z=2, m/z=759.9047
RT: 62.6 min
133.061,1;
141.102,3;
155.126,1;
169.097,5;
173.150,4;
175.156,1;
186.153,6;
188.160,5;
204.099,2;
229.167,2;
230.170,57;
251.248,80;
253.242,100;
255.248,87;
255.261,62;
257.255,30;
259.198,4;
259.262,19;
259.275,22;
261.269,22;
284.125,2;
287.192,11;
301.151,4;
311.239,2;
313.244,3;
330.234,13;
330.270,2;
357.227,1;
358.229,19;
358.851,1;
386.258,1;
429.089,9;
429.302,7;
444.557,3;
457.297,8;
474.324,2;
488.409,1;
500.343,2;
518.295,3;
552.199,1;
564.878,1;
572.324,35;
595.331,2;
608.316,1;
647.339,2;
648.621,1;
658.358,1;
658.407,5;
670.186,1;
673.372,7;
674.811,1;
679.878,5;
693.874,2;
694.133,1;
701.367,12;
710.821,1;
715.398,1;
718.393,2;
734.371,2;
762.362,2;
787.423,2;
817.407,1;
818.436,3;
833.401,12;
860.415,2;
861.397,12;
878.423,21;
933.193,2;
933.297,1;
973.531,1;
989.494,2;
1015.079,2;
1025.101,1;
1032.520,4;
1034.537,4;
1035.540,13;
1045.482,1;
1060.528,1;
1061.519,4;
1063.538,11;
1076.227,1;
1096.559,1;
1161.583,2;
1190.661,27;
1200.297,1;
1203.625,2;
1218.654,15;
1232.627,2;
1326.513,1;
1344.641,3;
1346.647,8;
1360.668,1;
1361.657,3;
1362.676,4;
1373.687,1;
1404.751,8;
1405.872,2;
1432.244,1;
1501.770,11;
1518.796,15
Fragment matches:
  133.061 y1 +N
  204.099 y2 +A
  301.151 y3 +P
  658.407 y4 +K(tmt)
  818.436 y5 +C(cam)
  1161.583 y8 +VDE
  287.192 b1 +(tmt)-G
  358.229 b2 +A
  457.297 b3 +V
  572.324 b4 +D
  701.367 b5 +E
  861.397 b6 +C(cam)
  1218.654 b7 +K(tmt)
  658.358 b8(2+) +P
  693.874 b9(2+) +A
  284.125 y3-17
  1045.482 y7-17
  259.198 a1
  330.234 a2
  429.302 a3
  673.372 a5
  833.401 a6
  1190.661 a7
  1518.796 parent
  230.170 whole tag
Peptide matches:
- (tmt)-GAVDEC(cam)K(tmt)PAN (0.99)
Modifications: a TMT 6/10/11-plex tag on the N-terminus, carbamidomethylation on C6 and a TMT 6/10/11-plex tag on K7
Calculated mass: 1517.7914 Da
Precursor mass error: +2.3 ppm
Bond coverage: 9 of 9
Observed mass: 1517.795 Da
Peptide ends: one end was not made by the enzyme

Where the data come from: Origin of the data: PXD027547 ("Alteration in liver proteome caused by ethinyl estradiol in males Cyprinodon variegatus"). Material from Cyprinodon variegatus was analysed. Sample conditions: run type: fraction series; material: liver; sex: male; TMT mix: 5 ethinyl estradiol 100 ng/L pools and 5 solvent control (DMSO) pools; time: 7 days exposure. Protease: trypsin. MS/MS acquired on LTQ Orbitrap Elite.